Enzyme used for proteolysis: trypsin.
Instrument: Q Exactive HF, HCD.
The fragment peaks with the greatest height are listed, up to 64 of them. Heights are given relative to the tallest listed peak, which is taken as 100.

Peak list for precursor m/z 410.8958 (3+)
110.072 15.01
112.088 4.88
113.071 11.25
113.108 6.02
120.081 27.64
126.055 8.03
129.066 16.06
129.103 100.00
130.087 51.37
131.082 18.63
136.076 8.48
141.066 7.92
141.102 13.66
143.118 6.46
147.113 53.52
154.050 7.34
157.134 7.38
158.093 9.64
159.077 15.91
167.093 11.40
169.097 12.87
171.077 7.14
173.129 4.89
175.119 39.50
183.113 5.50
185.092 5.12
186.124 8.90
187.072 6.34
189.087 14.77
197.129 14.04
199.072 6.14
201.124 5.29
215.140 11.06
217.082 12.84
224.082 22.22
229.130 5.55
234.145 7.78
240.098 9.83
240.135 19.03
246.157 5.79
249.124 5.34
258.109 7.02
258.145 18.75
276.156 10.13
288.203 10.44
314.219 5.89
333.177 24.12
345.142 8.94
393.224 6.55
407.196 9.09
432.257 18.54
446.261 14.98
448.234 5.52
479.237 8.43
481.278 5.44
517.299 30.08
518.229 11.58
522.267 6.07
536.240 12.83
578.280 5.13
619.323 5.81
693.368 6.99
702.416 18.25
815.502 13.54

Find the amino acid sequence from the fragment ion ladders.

Precursor m/z 410.8958, charge 3+, neutral mass 1229.666 Da.

The y series is read from the C-terminus and starts from water plus a proton (19.018):
y1 147.113: +128.095 = K
y2 276.156: +129.043 = E
y3 333.177: +57.021 = G
y4 446.261: +113.084 = L/I
y5 517.299: +71.038 = A
y6 702.416: +185.117 = K(+57.02)
y7 815.502: +113.086 = L/I
Taking the last y ion from MH+ leaves 415.17 = an unread stretch

Result: [415.17]LK[+57.0215]ALGEK, incomplete where a mass is shown. L = Leu or Ile.

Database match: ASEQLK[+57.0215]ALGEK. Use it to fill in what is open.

ASEQ accounts for the 415.17 gap (calc. 415.170).
Calculated mass 1229.662 Da; observed 1229.666 Da.

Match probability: 90%
Explained peaks: y1-H2O at 129.103 | y1-NH3 at 130.087 | a2 at 131.082 | b2-H2O at 141.066 | y1 at 147.113 | b2 at 159.077 | y3^2 at 167.093 | y2-H2O at 258.145 | y2 at 276.156 | y3 at 333.177 | int. SEQ at 345.142 | y4 at 446.261 | y5 at 517.299 | y6 at 702.416 | y7 at 815.502